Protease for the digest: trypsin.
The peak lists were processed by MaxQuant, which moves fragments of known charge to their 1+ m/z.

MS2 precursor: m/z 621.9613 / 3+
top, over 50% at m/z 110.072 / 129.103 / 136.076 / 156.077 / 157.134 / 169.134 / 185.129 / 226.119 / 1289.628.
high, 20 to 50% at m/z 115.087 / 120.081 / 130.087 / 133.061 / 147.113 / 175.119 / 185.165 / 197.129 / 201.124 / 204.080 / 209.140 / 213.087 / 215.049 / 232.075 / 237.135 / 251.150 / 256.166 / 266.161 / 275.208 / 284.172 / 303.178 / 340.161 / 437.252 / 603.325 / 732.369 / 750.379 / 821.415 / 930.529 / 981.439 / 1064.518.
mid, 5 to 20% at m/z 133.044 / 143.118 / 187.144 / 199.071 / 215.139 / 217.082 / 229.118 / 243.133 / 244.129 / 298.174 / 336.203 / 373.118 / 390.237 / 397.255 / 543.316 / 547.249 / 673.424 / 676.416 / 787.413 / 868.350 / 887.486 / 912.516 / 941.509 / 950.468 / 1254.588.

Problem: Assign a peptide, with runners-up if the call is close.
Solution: AC[Carbamidomethyl]ETLPQNYNFEIHK [0.99]

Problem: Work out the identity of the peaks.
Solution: 110.072 -> H immonium, 120.081 -> F immonium, 129.103 -> y1-H2O+, 130.087 -> y1-NH3+, 133.044 -> C(cam) immonium, 136.076 -> Y immonium, 147.113 -> y1+, 204.080 -> a2+, 232.075 -> b2+, 266.161 -> y2-H2O+, 284.172 -> y2+, 340.161 -> int. PQN, 397.255 -> y3+, 787.413 -> y6+, 950.468 -> y7+, 1064.518 -> y8+, 1289.628 -> y10+

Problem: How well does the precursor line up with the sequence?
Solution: Compared with the calculated m/z (621.9613), the error amounts to 0.0 ppm.

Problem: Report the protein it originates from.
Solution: 2-(3-amino-3-carboxypropyl)histidine synthase subunit 1 (LOC118274554, A0A9R0DCU0, Spodoptera frugiperda), residues 47 to 61; it is shared, with other genes numbering 1.

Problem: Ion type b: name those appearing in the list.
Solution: b2.